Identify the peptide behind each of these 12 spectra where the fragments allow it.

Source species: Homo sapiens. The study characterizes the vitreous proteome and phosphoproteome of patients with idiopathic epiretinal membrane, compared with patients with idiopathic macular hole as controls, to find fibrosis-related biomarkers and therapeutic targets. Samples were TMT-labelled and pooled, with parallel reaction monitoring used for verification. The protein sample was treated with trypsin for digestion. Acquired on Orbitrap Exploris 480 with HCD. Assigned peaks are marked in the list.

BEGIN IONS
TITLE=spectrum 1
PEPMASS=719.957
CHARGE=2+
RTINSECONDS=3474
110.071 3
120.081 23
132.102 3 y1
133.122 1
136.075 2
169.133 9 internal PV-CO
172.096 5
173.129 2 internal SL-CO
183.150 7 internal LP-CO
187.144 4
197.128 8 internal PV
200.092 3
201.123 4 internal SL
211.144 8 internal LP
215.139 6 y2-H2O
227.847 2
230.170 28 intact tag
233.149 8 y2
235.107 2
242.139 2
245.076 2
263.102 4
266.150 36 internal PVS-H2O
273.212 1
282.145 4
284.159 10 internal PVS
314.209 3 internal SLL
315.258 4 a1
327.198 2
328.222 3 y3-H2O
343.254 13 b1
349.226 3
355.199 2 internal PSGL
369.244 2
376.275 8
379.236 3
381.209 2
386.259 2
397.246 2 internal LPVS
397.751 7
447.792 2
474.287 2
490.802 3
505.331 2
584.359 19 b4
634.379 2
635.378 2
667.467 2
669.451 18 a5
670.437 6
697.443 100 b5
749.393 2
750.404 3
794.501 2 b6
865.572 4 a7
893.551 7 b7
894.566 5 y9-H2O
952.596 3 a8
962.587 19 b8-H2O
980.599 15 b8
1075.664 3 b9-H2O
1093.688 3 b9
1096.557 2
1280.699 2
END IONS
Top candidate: (+229.16)-LPSGLPVSLLTL
Match probability: 99%
Could also be: -
Molecular formula: C65[13C]4H120N13[15N]O18
Monoisotopic mass: 1437.9010 Da
Protein match: Lumican (LUM, P51884)
Position in protein: 199-210
Species: Homo sapiens
Observed mass: 1437.899 Da
Order not shown by the fragments: P2-G4

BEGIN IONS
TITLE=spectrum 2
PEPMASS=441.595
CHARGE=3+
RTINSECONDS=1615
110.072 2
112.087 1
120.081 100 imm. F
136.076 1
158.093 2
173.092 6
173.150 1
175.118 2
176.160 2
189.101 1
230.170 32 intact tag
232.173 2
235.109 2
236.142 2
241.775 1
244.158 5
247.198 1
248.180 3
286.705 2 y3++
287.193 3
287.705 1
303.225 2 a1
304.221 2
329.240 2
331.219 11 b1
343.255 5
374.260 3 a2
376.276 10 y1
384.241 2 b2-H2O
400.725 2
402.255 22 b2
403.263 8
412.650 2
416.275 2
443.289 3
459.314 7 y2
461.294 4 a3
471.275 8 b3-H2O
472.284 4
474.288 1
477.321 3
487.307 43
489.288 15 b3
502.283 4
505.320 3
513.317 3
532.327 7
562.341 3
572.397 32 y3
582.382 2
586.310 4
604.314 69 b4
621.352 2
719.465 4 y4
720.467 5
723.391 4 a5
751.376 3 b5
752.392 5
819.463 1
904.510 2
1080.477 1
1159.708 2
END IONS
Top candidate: (+229.16)-TASDFIT(-18.01)K(+229.16)
Match probability: 85%
Could also be: another sequence or form, probability 15%
Molecular formula: C55[13C]8H101N11[15N]2O17
Monoisotopic mass: 1321.7647 Da
Protein match: Gelsolin (GSN, P06396)
Position in protein: 361-368
Species: Homo sapiens
Observed mass: 1321.763 Da
Order not shown by the fragments: none

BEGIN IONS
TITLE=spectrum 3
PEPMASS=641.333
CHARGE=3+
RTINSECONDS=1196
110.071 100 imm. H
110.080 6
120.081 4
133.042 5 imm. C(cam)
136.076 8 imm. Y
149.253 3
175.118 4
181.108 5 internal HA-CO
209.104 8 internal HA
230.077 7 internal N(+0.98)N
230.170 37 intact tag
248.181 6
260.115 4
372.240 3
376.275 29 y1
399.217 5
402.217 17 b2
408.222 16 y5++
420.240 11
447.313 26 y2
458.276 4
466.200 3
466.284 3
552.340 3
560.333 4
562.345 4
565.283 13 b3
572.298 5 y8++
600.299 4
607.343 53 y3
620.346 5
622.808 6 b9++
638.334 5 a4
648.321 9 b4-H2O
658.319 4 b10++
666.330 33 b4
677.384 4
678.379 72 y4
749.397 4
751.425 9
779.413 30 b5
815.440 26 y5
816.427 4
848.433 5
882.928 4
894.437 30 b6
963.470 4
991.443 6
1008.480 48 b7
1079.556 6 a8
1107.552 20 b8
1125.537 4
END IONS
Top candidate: (+229.16)-GDYTLN(+0.98)NVHAC(+57.02)AK(+229.16)
Match probability: 90%
Could also be: (+229.16)-GDYTLNN(+0.98)VHAC(+57.02)AK(+229.16), probability 10%
The peaks do not settle the modification site.
Molecular formula: C77[13C]8H134N20[15N]2O26S
Monoisotopic mass: 1920.9769 Da
Protein match: Complement component C8 beta chain (C8B, P07358)
Position in protein: 368-380
Species: Homo sapiens
Observed mass: 1920.977 Da
Order not shown by the fragments: G1-D2

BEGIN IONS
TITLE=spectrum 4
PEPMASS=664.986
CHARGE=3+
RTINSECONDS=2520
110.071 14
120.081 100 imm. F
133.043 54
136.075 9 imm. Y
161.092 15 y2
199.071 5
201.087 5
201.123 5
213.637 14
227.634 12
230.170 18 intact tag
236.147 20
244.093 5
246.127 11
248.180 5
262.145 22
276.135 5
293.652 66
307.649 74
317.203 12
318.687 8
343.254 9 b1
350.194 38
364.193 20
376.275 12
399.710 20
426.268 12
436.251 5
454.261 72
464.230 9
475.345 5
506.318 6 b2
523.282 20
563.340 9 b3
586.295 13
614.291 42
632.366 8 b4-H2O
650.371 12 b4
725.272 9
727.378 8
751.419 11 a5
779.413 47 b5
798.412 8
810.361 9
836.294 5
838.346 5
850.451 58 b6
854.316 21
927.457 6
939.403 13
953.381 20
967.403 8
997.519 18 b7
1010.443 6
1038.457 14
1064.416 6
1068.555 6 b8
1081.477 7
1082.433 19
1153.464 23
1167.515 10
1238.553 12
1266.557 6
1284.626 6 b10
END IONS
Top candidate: (+229.16)-LYGSEAFATDFQDSAAA
Match probability: 99%
Could also be: -
Molecular formula: C86[13C]4H130N19[15N]O31
Monoisotopic mass: 1991.9315 Da
Protein match: Alpha-1-antichymotrypsin (SERPINA3, P01011)
Position in protein: 160-176
Species: Homo sapiens
Observed mass: 1991.936 Da
Order not shown by the fragments: T9-D10, F11-A15

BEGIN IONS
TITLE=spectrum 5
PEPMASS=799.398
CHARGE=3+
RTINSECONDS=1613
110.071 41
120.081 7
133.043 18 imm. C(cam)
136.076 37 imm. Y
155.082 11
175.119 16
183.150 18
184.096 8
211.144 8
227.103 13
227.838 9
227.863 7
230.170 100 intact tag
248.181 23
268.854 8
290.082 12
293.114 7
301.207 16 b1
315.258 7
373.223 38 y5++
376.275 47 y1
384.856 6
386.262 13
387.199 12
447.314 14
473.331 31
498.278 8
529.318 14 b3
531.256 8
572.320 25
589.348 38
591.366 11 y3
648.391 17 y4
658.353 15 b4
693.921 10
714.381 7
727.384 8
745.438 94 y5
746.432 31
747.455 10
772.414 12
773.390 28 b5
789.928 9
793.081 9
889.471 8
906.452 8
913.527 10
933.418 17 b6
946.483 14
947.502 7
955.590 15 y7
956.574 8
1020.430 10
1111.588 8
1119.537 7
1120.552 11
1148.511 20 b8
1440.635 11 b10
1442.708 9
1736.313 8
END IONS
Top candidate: (+229.16)-AIDEDC(+57.02)SQYEPIPGSQK(+229.16) picked at isotope +1
Match probability: 99%
Could also be: -
Molecular formula: C97[13C]8H165N23[15N]2O36S
Monoisotopic mass: 2394.1779 Da
Protein match: Complement component C8 alpha chain (C8A, P07357)
Position in protein: 135-151
Species: Homo sapiens
Observed mass: 2395.172 Da (M+1 peak)
Order not shown by the fragments: I2-D3, S7-Q8, Y9-E10, P11-I12, S15-Q16

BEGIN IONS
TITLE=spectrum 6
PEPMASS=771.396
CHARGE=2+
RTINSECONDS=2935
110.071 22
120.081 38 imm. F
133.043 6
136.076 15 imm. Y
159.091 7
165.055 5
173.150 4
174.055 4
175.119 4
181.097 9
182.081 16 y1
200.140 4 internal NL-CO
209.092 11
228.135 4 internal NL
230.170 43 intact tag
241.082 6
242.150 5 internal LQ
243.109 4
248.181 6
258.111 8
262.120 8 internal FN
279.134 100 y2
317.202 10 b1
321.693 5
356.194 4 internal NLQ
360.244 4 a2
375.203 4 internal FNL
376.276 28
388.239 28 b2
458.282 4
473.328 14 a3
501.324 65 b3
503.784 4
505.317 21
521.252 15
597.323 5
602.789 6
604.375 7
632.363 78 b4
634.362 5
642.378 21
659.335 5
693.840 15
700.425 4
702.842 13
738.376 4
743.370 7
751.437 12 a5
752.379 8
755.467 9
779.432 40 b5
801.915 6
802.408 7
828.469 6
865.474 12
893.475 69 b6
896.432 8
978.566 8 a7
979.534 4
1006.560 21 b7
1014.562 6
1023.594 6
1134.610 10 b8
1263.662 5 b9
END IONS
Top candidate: (+229.16)-SALMFNLQEPY
Match probability: 99%
Could also be: -
Molecular formula: C68[13C]4H109N14[15N]O20S
Monoisotopic mass: 1540.7799 Da
Protein match: Maltose/maltodextrin-binding periplasmic protein (malE, P0AEX9)
Position in protein: 171-181
Species: Escherichia coli
Observed mass: 1540.777 Da
Order not shown by the fragments: none

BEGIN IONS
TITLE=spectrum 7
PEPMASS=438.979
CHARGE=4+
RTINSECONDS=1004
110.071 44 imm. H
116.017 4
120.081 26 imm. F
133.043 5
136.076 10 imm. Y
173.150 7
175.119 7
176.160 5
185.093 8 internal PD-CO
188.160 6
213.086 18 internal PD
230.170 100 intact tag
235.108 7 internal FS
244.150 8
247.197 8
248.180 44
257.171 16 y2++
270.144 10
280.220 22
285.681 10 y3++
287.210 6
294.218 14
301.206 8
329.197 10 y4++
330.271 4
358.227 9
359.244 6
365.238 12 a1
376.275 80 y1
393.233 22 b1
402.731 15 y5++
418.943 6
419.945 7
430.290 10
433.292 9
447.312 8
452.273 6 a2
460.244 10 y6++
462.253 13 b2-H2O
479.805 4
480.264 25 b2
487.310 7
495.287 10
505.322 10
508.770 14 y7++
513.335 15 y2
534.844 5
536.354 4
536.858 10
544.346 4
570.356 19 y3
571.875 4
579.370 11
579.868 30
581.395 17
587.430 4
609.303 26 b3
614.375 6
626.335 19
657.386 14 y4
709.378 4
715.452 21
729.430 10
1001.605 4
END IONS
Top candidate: (+229.16)-YSEQPDFSGHK(+229.16)
Match probability: 99%
Could also be: -
Molecular formula: C73[13C]8H119N17[15N]2O24
Monoisotopic mass: 1751.8884 Da
Protein match: Autotaxin (ENPP2, Q13822)
Position in protein: 307-317
Species: Homo sapiens
Observed mass: 1751.887 Da
Order not shown by the fragments: none

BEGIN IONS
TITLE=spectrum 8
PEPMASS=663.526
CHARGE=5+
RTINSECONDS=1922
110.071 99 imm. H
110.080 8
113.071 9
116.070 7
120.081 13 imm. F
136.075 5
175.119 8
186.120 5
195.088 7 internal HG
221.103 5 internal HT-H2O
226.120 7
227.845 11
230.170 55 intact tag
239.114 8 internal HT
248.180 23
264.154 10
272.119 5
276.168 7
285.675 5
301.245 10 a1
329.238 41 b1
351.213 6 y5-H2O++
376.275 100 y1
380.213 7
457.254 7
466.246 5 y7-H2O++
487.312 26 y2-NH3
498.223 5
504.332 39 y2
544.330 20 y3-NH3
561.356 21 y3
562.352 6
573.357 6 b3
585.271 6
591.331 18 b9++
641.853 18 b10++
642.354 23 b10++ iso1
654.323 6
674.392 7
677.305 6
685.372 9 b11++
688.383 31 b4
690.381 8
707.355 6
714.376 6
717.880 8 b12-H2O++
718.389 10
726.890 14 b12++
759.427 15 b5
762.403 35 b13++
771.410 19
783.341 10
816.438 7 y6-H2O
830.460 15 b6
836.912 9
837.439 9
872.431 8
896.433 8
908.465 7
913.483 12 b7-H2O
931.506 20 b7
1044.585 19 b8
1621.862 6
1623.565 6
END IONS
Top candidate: (+229.16)-VPFDAATLHTST(-18.01)AMAAQHGMDDDGTGQK(+229.16)
Match probability: 30%
Could also be: (+229.16)-VPFDAATLHTSTAMAAQHGMDDDGT(-18.01)GQK(+229.16), probability 25%; (+229.16)-VPFDAATLHTSTAMAAQHGMDDD(-18.01)GTGQK(+229.16), probability 20%; another sequence or form, probability 25%
The peaks do not settle the modification site.
Observed mass: 3312.594 Da

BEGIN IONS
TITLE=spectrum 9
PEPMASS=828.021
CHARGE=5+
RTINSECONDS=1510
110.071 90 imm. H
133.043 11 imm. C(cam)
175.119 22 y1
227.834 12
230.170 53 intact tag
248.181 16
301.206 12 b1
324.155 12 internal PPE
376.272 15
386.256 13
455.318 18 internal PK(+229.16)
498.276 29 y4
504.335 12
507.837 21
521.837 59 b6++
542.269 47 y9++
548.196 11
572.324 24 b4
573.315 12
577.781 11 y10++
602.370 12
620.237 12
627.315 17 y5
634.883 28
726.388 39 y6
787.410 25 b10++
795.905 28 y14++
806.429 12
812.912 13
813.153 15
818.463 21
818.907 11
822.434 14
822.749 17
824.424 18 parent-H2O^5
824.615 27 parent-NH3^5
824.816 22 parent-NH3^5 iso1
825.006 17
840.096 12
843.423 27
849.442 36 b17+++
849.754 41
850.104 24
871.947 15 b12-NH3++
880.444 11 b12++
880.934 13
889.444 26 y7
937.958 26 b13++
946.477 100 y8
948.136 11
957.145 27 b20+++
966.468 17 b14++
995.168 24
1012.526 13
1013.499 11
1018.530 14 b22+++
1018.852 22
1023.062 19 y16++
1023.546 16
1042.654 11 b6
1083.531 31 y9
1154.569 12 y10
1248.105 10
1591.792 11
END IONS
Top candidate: (+229.16)-AVGDK(+229.16)LP(+15.99)EC(+57.02)EADDGC(+57.02)PK(+229.16)PPEIAHGYVEHSVR
Match probability: 60%
Could also be: another sequence or form, probability 40%
Observed mass: 4135.069 Da

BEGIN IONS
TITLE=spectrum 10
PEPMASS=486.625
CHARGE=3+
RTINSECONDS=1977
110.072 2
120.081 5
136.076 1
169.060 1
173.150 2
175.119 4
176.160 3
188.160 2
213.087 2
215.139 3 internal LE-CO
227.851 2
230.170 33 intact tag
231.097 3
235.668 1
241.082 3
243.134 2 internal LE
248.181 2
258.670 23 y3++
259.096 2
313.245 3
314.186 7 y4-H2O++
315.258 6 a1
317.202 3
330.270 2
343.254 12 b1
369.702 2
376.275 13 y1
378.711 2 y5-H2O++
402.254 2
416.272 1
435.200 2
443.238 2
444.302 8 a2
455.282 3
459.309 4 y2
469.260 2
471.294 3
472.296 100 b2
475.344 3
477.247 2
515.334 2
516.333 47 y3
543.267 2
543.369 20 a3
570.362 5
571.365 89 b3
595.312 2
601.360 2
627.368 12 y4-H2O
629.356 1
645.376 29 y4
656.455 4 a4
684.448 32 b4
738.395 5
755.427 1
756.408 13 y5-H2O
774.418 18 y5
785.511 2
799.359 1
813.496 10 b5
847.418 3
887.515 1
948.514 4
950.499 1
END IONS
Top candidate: (+229.16)-IEVLEEGT(-18.01)K(+229.16)
Match probability: 90%
Could also be: -
Molecular formula: C60[13C]8H114N12[15N]2O20
Monoisotopic mass: 1456.8543 Da
Protein match: Serpin E3 (SERPINE3, A8MV23)
Position in protein: 349-357
Species: Homo sapiens
Observed mass: 1456.853 Da
Order not shown by the fragments: none

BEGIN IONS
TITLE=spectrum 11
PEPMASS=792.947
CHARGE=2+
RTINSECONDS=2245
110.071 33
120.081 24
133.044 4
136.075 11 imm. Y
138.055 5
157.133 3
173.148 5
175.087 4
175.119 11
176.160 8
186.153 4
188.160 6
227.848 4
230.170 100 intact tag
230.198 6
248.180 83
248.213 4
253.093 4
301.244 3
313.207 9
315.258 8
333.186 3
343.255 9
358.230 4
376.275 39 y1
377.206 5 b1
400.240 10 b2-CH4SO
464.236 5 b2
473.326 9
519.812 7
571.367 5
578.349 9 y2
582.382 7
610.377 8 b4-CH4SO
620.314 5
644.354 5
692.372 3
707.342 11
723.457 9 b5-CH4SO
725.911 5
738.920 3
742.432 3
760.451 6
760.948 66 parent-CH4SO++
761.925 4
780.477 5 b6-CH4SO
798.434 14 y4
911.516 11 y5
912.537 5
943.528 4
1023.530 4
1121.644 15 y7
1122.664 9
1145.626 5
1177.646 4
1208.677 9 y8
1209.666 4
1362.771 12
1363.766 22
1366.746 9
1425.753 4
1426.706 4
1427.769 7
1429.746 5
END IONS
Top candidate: (+229.16)-M(+15.99)SPILGYW(+15.99)K(+229.16)
Match probability: 75%
Could also be: another sequence or form, probability 25%
Observed mass: 1583.879 Da

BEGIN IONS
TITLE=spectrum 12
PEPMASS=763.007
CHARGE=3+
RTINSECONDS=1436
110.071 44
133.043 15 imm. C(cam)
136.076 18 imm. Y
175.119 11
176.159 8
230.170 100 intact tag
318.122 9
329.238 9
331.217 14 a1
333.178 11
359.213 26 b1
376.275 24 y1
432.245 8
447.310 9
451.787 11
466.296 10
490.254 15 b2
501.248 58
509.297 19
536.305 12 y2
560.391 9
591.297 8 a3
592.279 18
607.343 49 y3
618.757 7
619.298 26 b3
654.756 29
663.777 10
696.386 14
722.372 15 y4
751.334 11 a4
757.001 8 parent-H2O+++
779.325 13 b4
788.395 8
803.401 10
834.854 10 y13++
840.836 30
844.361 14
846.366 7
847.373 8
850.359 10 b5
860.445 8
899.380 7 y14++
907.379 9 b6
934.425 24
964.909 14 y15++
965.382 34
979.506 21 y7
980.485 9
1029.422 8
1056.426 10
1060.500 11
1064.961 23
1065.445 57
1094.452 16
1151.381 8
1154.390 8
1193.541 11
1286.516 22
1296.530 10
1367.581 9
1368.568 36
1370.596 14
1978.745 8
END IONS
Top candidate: (+229.16)-EMEC(+57.02)AGTYDGSIDAC(+57.02)K(+229.16) plus a sodium ion in place of a proton (+21.982 Da), site not determined
Match probability: 90%
Could also be: -
Protein match: Complement factor I (CFI, P05156)
Position in protein: 507-522
Species: Homo sapiens
Observed mass: 2285.999 Da